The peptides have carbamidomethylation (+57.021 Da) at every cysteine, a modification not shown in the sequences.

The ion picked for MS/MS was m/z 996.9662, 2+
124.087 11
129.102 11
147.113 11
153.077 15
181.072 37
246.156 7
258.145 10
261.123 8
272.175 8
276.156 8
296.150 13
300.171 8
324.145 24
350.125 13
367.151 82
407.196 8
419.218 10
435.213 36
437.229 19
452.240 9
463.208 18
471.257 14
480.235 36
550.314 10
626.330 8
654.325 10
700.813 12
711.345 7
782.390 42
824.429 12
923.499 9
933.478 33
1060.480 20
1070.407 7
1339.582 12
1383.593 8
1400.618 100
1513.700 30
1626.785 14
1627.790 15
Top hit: (+43.01)-HWILPQDYDHAQAEAR 90%
Modifications: carbamylation on the N-terminus
Theoretical neutral mass: 1991.9238 Da
Precursor mass error: -3.0 ppm
Explained intensity: 58%
Backbone bonds with an ion: 7 of 15
Protein match: Reticulocalbin-1 (RCN1, Q15293)
Stretches of unproven order: P5-D7, Y8-D9, H10-E14, A15-R16
Assigned peaks: a(1) = 153.077, b(1) = 181.072, y(2) = 246.156, internal WI-CO = 272.175, internal WI = 300.171, b(2) = 367.151, a(3) = 452.240, b(3) = 480.235, y(12)++ = 700.813, y(7) = 782.390, y(9) = 1060.480, y(12)-NH3 = 1383.593, y(12) = 1400.618, y(13) = 1513.700, y(14) = 1626.785, y(14) 13C = 1627.790

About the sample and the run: The sample derives from Homo sapiens. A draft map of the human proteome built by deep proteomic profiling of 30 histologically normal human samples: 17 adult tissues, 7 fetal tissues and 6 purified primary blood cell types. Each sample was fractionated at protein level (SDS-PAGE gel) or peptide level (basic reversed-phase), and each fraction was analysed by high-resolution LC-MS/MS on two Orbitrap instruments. Recorded for this sample: clinical group: histologically normal; time: adult; material: monocytes; extract: basic reversed-phase peptide fractionation; method: basic reversed-phase fractionation, LTQ Orbitrap Elite; fraction: 10. Protease used: trypsin. Fragmentation | HCD.